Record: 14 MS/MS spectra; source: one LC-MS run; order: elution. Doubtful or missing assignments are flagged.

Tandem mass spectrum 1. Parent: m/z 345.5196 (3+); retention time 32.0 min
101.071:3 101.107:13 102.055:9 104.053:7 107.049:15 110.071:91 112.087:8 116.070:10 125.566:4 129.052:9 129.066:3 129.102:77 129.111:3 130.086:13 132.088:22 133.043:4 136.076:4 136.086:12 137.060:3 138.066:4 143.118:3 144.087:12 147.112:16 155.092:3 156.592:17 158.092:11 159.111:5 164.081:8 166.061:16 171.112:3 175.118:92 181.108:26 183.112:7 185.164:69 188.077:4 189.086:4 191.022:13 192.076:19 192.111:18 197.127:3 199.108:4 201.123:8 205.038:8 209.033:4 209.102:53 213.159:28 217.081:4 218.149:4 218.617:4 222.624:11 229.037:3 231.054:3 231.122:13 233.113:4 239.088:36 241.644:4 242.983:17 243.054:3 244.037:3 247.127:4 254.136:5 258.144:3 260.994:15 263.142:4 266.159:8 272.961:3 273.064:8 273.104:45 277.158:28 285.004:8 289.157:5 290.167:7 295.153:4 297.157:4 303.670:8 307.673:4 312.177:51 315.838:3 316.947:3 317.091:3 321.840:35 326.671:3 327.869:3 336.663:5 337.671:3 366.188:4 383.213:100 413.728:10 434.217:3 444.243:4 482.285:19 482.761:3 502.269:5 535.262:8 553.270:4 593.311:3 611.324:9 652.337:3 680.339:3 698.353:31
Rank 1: AHKSEVAHR
Probability correct: 99%
Other possibilities: -
Mass error: -4.6 ppm
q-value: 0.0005
Assigned peaks:
ion	m/z
y1 +R	175.118
y2 +H	312.177
y2++	156.592
y3 +A	383.213
y3++	192.111
y4 +V	482.285
y4++	241.644
y5 +E	611.324
y6 +S	698.353
y7++ +K	413.728
y8+++ +H	321.840
b2 +AH	209.102
b5 +KSE	553.270
b6 +V	652.337
b6++	326.671
y1-NH3	158.092
y2-NH3	295.153
y3-NH3	366.188
y5-H2O	593.311
y5-H2O++	297.157
y6-H2O	680.339
b5-H2O	535.262
a2	181.108
int VA-CO	143.118
int VA	171.112
int SE-CO	189.086
int SE	217.081
int HK	266.159
int KSEV	444.243
imm(K)	101.107
imm(E)	102.055
imm(H)	110.071
imm(R-NH3)	112.087
imm(R)	129.111

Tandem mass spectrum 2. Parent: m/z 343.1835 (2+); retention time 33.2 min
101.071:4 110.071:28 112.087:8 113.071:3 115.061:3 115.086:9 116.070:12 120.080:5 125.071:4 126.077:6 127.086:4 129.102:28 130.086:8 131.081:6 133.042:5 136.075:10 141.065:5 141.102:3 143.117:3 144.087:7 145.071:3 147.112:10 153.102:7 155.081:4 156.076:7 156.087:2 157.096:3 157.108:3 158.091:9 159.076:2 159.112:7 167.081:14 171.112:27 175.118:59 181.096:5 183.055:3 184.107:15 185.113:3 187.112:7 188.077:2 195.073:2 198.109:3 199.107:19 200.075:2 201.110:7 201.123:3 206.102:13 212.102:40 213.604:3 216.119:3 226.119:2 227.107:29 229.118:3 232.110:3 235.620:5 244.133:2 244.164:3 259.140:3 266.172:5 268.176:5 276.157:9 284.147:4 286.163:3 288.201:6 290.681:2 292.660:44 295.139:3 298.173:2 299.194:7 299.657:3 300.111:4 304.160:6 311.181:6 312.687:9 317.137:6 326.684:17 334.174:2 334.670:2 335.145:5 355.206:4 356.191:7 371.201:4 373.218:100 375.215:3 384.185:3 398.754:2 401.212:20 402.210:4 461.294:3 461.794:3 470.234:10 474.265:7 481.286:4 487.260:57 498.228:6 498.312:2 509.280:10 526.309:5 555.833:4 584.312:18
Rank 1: GGPGLER
Probability correct: 40%
Other possibilities: -
Assigned peaks:
ion	m/z
y1 +R	175.118
y2 +E	304.160
y4 +GL	474.265
y5++ +P	286.163
b3 +GGP	212.102
y1-H2O	157.108
y1-NH3	158.091
a3	184.107
p-NH3++	334.670
imm(R-NH3)	112.087

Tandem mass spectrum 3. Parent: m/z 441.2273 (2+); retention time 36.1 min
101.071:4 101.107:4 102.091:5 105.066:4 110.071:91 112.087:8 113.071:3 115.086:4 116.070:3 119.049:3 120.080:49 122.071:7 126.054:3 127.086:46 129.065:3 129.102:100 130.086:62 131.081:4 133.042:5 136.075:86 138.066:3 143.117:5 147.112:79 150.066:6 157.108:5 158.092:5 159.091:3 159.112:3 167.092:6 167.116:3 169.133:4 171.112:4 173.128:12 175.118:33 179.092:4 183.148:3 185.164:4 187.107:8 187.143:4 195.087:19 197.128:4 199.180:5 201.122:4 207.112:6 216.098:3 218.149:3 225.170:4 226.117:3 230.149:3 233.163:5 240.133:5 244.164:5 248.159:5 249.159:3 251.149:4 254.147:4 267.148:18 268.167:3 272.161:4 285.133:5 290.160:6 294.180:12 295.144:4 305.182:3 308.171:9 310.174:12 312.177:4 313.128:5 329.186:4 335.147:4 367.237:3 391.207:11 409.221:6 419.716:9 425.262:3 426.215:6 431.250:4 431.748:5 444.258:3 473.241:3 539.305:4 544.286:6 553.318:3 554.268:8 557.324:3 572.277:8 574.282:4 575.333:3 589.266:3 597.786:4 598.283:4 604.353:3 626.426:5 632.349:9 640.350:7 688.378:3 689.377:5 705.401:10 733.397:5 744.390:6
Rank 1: HGITYYK
Probability correct: 98%
Other possibilities: -
Mass error: -4.8 ppm
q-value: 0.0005
Assigned peaks:
ion	m/z
y1 +K	147.112
y2 +Y	310.174
y3 +Y	473.241
y4 +T	574.282
y6 +GI	744.390
b2 +HG	195.087
b3 +I	308.171
b4 +T	409.221
b5 +Y	572.277
y1-H2O	129.102
y1-NH3	130.086
b3-H2O	290.160
b4-H2O	391.207
b5-H2O	554.268
a2	167.092
a5	544.286
int GI-CO	143.117
int GI	171.112
int GIT-H2O	254.147
int GIT	272.161
imm(K)	101.107
imm(H)	110.071
imm(Y)	136.075

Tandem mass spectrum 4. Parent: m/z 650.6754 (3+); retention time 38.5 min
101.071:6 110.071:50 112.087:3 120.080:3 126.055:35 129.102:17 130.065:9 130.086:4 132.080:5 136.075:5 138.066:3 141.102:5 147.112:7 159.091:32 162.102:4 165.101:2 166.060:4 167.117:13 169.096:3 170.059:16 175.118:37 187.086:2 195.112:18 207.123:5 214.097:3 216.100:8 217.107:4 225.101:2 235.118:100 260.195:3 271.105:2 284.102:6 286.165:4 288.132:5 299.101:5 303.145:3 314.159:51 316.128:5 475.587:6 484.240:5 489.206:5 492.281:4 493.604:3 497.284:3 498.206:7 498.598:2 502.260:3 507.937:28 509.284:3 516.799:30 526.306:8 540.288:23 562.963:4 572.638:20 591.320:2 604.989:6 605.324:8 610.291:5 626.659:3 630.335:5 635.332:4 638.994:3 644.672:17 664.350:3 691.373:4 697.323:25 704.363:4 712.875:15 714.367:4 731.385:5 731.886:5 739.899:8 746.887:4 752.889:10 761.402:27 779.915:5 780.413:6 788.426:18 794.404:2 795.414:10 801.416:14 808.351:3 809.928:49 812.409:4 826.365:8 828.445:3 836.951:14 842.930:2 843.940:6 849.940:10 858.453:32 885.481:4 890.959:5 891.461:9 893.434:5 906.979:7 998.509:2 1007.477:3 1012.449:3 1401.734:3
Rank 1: HPPPPPFQNQQRPPR(cit)R
Probability correct: 40%
Other possibilities: -
Assigned peaks:
ion	m/z
y1 +R	175.118
y4 +PPR(cit)	526.306
y10++	664.350
y13+++ +PPP	540.288
y14++ +P	858.453
y14+++	572.638
y15++ +P	906.979
y15+++	604.989
b2 +HP	235.118
y4-NH3	509.284
y14-NH3++	849.940
b2-H2O	217.107
b3-H2O	314.159
b6-H2O	605.324
a2	207.123
p-H2O+++	644.672
int PP-CO	167.117
int PP	195.112
imm(Q)	101.071
imm(H)	110.071
imm(R-NH3)	112.087
imm(F)	120.080

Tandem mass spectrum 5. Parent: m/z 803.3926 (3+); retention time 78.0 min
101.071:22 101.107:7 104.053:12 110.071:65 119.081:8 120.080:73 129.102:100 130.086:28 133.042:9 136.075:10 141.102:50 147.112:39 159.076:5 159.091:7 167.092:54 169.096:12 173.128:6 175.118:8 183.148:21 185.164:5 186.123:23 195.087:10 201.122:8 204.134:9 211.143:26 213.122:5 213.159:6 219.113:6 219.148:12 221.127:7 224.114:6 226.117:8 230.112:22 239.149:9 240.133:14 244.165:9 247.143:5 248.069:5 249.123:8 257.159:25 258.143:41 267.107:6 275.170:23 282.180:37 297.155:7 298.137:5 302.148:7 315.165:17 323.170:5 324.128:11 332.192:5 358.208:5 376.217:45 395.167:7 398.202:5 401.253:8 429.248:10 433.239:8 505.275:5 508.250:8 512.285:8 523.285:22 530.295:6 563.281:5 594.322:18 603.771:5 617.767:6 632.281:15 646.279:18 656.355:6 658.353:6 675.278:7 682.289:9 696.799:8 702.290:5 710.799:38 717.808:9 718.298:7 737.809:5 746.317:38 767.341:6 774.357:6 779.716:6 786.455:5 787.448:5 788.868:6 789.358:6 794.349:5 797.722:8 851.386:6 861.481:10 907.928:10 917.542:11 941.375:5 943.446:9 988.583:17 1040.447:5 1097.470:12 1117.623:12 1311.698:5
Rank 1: KGETFSC(cam)MVGH(cam)EALPLAFTQK
Probability correct: 75%
Other possibilities: -
Assigned peaks:
ion	m/z
y1 +K	147.112
y2 +Q	275.170
y3 +T	376.217
y4 +F	523.285
y5 +A	594.322
y8 +LPL	917.542
y9 +A	988.583
y10 +E	1117.623
y11 +H(cam)	1311.698
y11++	656.355
b2 +KG	186.123
b3 +E	315.165
b5 +TF	563.281
b8 +SC(cam)M	941.375
b9 +V	1040.447
b10 +G	1097.470
b11++ +H(cam)	646.279
b12++ +E	710.799
b13++ +A	746.317
b15++ +LP	851.386
b16++ +L	907.928
b17++ +A	943.446
y1-H2O	129.102
y1-NH3	130.086
y2-H2O	257.159
y2-NH3	258.143
y3-H2O	358.208
y4-H2O	505.275
b2-NH3	169.096
b3-H2O	297.155
b3-NH3	298.137
b4-H2O	398.202
b12-NH3++	702.290
b13-NH3++	737.809
b14-NH3++	794.349
a1	101.107
p-NH3+++	797.722
int LP-CO	183.148
int LP	211.143
int AF	219.113
int TF-CO	221.127
int TQ	230.112
int SC(cam)	248.069
int TF	249.123
int ALP	282.180
int H(cam)E	324.128
int H(cam)EA	395.167
int PLAF	429.248
int LAFT	433.239
int H(cam)EAL	508.250
int PLAFT	530.295
int PLAFTQ	658.353
imm(Q)	101.071
imm(M)	104.053
imm(H)	110.071
imm(F)	120.080
imm(C(cam))	133.042

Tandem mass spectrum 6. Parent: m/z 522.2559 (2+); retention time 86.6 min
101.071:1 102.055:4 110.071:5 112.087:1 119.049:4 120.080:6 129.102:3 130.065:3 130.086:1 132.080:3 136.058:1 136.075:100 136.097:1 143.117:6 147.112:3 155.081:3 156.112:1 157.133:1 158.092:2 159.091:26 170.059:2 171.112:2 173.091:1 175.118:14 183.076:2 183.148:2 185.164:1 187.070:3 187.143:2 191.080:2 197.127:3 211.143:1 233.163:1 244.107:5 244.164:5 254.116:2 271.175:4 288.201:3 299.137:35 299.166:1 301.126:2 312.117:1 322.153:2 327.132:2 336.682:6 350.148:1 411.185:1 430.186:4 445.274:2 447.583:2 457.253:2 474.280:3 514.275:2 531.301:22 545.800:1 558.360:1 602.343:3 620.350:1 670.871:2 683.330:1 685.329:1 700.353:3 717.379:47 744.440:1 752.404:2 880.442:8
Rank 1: YYWGWIR
Probability correct: 99%
Other possibilities: -
Mass error: -5.0 ppm
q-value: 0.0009
Assigned peaks:
ion	m/z
y1 +R	175.118
y2 +I	288.201
y3 +W	474.280
y4 +G	531.301
y5 +W	717.379
y6 +Y	880.442
b2 +YY	327.132
y1-NH3	158.092
y2-NH3	271.175
y3-NH3	457.253
y4-NH3	514.275
y5-NH3	700.353
a2	299.137
int WG	244.107
int YW-CO	322.153
int YW	350.148
int WGW	430.186
imm(R-NH3)	112.087
imm(Y)	136.075
imm(W)	159.091

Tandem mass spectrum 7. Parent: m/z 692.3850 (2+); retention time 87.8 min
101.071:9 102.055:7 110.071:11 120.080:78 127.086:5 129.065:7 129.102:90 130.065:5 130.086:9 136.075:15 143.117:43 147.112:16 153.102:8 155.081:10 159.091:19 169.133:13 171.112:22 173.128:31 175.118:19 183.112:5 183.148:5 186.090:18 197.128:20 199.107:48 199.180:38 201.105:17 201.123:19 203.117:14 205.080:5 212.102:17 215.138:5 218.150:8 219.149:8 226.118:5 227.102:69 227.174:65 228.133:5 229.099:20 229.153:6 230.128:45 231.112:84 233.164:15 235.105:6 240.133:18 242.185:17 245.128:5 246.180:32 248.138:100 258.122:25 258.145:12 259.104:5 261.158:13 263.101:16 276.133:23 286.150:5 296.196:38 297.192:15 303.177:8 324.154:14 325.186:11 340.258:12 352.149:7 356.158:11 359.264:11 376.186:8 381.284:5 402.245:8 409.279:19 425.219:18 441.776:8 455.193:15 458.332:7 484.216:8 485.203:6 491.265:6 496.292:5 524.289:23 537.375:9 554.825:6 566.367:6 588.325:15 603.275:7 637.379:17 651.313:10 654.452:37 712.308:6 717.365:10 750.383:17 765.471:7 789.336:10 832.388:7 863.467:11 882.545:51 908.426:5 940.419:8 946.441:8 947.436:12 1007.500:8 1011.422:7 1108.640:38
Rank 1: QFPEPMPVVLKV
Probability correct: 99%
Other possibilities: -
Mass error: -5.6 ppm
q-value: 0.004
Assigned peaks:
ion	m/z
y2 +KV	246.180
y3 +L	359.264
y4 +V	458.332
y6 +PV	654.452
y8 +PM	882.545
y8++	441.776
y10 +PE	1108.640
y10++	554.825
b2 +QF	276.133
y2-NH3	229.153
b2-H2O	258.122
b2-NH3	259.104
b3-NH3	356.158
b4-H2O	484.216
b4-NH3	485.203
b6-H2O	712.308
b8-H2O	908.426
b9-H2O	1007.500
a1	101.071
a2	248.138
int PVV	296.196
int PEP	324.154
int PVVL	409.279
int PMPV	425.219
int PEPM	455.193
int PMPVV	524.289
int PVVLK	537.375
int PEPMPV	651.313
imm(E)	102.055
imm(F)	120.080

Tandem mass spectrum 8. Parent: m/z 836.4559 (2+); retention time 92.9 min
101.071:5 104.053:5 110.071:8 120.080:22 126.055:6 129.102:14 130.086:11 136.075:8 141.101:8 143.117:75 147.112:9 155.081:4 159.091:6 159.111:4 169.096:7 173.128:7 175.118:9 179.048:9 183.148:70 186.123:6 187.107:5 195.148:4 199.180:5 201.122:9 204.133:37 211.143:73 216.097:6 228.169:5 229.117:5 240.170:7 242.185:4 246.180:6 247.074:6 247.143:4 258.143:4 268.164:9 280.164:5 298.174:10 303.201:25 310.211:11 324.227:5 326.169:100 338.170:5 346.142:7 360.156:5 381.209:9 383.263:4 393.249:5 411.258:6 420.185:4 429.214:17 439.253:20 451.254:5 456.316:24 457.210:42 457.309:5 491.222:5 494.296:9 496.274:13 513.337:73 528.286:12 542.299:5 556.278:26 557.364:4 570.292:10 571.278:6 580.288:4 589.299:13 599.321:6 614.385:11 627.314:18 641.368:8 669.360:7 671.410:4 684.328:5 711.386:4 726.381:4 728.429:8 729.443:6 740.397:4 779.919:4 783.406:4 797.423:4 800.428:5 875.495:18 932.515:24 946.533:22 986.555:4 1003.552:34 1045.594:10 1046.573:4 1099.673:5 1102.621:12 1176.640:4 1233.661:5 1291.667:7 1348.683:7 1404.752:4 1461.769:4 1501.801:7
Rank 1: unknown

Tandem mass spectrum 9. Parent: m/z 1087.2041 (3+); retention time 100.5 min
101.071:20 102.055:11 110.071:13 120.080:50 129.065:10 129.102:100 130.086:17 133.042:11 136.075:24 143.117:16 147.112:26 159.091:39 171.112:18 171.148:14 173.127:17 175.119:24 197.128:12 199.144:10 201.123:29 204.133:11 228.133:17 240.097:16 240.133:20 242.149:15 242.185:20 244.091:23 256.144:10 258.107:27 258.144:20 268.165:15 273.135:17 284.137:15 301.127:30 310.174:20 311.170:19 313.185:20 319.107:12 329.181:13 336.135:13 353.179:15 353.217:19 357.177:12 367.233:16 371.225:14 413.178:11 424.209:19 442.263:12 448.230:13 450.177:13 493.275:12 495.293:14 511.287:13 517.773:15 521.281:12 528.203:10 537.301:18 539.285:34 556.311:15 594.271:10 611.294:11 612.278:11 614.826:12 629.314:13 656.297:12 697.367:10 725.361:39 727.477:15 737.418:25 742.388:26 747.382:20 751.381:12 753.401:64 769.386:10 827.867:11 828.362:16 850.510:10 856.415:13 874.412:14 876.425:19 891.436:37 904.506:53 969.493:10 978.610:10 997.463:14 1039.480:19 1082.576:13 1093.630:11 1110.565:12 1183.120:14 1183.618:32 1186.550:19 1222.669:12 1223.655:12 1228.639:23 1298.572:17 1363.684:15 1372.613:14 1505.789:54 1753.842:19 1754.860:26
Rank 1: LKEEEFC(cam)SFQINEVPWEDKISILNYK picked at isotope +1
Probability correct: 98%
Other possibilities: -
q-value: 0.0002
Assigned peaks:
ion	m/z
y1 +K	147.112
y2 +Y	310.174
y4 +LN	537.301
y6 +SI	737.418
y7 +I	850.510
y8 +K	978.610
y9 +D	1093.630
y10 +E	1222.669
y12 +PW	1505.789
y12++	753.401
b2 +LK	242.185
b3 +E	371.225
b5 +EE	629.314
b10	1298.572
b13++ +INE	827.867
b14 +V	1753.842
y1-H2O	129.102
y1-NH3	130.086
b3-H2O	353.217
b5-H2O	611.294
b5-NH3	612.278
int INE	357.177
int PWE	413.178
int PWED	528.203
int PWEDKI	769.386
imm(Q)	101.071
imm(E)	102.055
imm(F)	120.080
imm(C(cam))	133.042
imm(Y)	136.075
imm(W)	159.091
b13++ 13C	828.362
b14 13C	1754.860

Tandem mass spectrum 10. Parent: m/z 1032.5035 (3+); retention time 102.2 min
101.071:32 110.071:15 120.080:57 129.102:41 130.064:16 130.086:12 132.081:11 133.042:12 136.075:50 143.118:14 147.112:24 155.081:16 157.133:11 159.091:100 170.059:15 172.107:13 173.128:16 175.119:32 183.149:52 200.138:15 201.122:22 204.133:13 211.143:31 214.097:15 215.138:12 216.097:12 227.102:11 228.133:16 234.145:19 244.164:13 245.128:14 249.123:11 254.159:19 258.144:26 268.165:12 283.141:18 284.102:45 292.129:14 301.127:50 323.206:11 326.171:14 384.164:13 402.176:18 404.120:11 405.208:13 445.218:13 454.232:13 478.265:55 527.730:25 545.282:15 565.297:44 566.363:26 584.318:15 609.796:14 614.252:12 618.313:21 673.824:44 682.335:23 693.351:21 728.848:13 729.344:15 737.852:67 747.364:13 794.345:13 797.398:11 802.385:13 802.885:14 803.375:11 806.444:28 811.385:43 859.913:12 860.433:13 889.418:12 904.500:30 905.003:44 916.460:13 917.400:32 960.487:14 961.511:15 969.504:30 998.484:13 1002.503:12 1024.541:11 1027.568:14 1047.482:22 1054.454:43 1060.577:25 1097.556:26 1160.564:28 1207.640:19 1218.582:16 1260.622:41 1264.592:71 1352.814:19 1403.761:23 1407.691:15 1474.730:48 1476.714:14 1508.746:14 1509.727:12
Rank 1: RPGPHTQDLSEQQFPIPLPYC(cam)WLC(cam)R
Probability correct: 99%
Other possibilities: -
Mass error: -0.6 ppm
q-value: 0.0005
Assigned peaks:
ion	m/z
y1 +R	175.119
y5	794.345
y7 +PY	1054.454
y7++	527.730
y9 +PL	1264.592
y16++	1047.482
b2 +RP	254.159
b8	889.418
b8++	445.218
b9 +L	1002.503
b10++ +S	545.282
b11 +E	1218.582
b11++	609.796
b12++ +Q	673.824
b13++ +Q	737.852
b14++ +F	811.385
b15++ +P	859.913
b16++ +I	916.460
b13-H2O++	728.848
b13-NH3++	729.344
b14-H2O++	802.385
b14-NH3++	802.885
imm(Q)	101.071
imm(H)	110.071
imm(F)	120.080
imm(C(cam))	133.042
imm(Y)	136.075
imm(W)	159.091

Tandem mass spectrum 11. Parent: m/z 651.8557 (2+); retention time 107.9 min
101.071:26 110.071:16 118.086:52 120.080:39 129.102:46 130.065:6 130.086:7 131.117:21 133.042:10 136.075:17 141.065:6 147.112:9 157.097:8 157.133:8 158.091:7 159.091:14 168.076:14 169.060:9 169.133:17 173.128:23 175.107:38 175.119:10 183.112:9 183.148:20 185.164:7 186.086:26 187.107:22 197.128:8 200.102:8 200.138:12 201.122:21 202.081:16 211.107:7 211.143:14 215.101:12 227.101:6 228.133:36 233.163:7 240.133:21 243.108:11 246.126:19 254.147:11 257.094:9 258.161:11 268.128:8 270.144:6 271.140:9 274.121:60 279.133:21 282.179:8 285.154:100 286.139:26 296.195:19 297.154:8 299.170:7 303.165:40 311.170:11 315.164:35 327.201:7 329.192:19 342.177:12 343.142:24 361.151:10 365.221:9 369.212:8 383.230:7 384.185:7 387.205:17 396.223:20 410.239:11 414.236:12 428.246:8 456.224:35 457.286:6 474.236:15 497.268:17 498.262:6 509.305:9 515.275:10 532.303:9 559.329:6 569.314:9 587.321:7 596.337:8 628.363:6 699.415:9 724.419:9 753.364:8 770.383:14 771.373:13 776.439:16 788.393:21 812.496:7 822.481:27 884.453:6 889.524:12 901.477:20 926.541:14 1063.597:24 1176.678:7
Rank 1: LC(cam)LSISNLVQGV
Probability correct: 99%
Other possibilities: -
Mass error: -3.4 ppm
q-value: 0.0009
Assigned peaks:
ion	m/z
y1 +V	118.086
y2 +G	175.107
y3 +Q	303.165
b2 +LC(cam)	274.121
b3 +L	387.205
b4 +S	474.236
b5 +I	587.321
b7 +SN	788.393
b8 +L	901.477
y2-H2O	157.097
y3-H2O	285.154
y3-NH3	286.139
b4-H2O	456.224
b5-H2O	569.314
b7-H2O	770.383
b7-NH3	771.373
b8-NH3	884.453
a2	246.126
int ISN-H2O	297.154
int ISN	315.164
int NLV	327.201
int C(cam)LS-H2O	343.142
int C(cam)LS	361.151
int SNLV	414.236
int ISNL	428.246
imm(Q)	101.071
imm(C(cam))	133.042

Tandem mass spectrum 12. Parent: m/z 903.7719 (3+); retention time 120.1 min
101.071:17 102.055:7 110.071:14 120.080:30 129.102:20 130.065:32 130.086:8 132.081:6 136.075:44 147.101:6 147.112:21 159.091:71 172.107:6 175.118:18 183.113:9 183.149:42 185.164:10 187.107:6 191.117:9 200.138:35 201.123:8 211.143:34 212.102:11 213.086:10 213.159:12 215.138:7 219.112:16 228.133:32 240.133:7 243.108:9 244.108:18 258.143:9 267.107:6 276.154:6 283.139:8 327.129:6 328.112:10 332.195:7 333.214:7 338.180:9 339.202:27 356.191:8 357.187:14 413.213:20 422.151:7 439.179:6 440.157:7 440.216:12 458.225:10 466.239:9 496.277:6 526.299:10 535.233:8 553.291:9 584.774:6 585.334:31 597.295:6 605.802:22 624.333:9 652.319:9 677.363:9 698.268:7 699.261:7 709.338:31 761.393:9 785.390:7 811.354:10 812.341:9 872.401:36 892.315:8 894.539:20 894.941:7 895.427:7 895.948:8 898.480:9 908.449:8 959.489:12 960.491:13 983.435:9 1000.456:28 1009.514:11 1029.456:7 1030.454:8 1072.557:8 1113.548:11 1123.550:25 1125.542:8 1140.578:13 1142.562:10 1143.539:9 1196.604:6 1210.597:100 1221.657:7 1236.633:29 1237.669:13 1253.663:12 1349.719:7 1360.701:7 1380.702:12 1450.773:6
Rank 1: FAPDNEQN(deam)ILWGLPLQYGWQYR
Probability correct: 40%
Other possibilities: FAPDN(deam)EQNILWGLPLQYGWQYR (35%); FAPDNEQNILWGLPLQYGWQYR picked at isotope +1 (10%); FAPDNEQ(deam)NILWGLPLQYGWQYR (5%)
Assigned peaks for the leading candidate:
ion	m/z
y1 +R	175.118
y2 +Y	338.180
y3 +Q	466.239
y4 +W	652.319
y5 +G	709.338
y6 +Y	872.401
y7 +Q	1000.456
y8 +L	1113.548
y9 +P	1210.597
y9++	605.802
y11 +GL	1380.702
b2 +FA	219.112
b9	1030.454
b10 +L	1143.539
y7-NH3	983.435
y9-NH3++	597.295
a2	191.117
int PDN	327.129
int PLQ	339.202
imm(Q)	101.071
imm(E)	102.055
imm(F)	120.080
imm(Y)	136.075
imm(W)	159.091

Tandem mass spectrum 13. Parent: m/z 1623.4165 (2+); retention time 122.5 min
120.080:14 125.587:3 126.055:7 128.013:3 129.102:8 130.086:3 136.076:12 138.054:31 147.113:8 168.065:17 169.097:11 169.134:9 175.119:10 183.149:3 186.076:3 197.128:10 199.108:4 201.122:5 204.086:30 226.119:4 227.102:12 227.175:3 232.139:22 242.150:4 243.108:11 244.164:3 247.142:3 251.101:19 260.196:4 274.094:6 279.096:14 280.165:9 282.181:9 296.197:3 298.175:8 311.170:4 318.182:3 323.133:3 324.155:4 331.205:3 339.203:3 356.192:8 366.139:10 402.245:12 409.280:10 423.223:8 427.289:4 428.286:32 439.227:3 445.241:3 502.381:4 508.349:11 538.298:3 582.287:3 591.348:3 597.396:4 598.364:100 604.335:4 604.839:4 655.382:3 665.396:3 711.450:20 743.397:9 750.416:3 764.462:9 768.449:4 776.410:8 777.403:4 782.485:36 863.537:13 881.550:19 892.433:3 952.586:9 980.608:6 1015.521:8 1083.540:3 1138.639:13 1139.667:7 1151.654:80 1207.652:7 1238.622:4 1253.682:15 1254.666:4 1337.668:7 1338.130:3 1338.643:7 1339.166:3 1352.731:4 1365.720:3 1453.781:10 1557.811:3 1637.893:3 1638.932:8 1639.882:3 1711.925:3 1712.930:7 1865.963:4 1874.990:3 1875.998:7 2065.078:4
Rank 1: LLVTVAGQVVSLAQGQQVTVDGEAVALPVAVGR picked at isotope +1
Probability correct: 98%
Other possibilities: -
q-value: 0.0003
Assigned peaks:
ion	m/z
y1 +R	175.119
y2 +G	232.139
y3 +V	331.205
y4 +A	402.245
y6 +PV	598.364
y7 +L	711.450
y10 +AVA	952.586
y12 +GE	1138.639
y13 +D	1253.682
y14 +V	1352.731
y15 +T	1453.781
y21	2065.078
b2 +LL	227.175
b4 +VT	427.289
b6 +VA	597.396
b8 +GQ	782.485
b9 +V	881.550
b10 +V	980.608
b4-H2O	409.280
b5-H2O	508.349
b8-H2O	764.462
b9-H2O	863.537
int AVA	242.150
int ALP	282.181
int QQV	356.192

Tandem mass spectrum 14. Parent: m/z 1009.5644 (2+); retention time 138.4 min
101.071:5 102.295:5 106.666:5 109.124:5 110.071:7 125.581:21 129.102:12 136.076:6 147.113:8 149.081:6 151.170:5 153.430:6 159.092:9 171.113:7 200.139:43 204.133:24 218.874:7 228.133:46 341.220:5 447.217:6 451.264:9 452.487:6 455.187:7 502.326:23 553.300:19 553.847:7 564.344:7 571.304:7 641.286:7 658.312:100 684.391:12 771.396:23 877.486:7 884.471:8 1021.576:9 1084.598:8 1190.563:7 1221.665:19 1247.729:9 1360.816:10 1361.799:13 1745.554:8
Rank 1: NIITEIIHSILLPNQN(deam)GK
Probability correct: 98%
Other possibilities: -
Mass error: -3.2 ppm
Assigned peaks:
ion	m/z
y1 +K	147.113
y2 +G	204.133
y4 +QN(deam)	447.217
y6 +PN	658.312
y7 +L	771.396
y8 +L	884.471
y10 +SI	1084.598
y11 +H	1221.665
b2 +NI	228.133
b3 +I	341.220
b5 +TE	571.304
b6 +I	684.391
b9 +IHS	1021.576
b11 +IL	1247.729
b12 +L	1360.816
y1-H2O	129.102
y6-NH3	641.286
b5-H2O	553.300
a2	200.139
int IIHS	451.264
int PNQN(deam)	455.187
imm(Q)	101.071
imm(H)	110.071

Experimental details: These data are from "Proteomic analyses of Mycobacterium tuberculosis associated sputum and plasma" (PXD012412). Species in the dataset: Mycobacterium tuberculosis and Homo sapiens. Experimental condition: extract: FASP tryptic digest. The proteins were cleaved with trypsin. Setup: Q Exactive, HCD.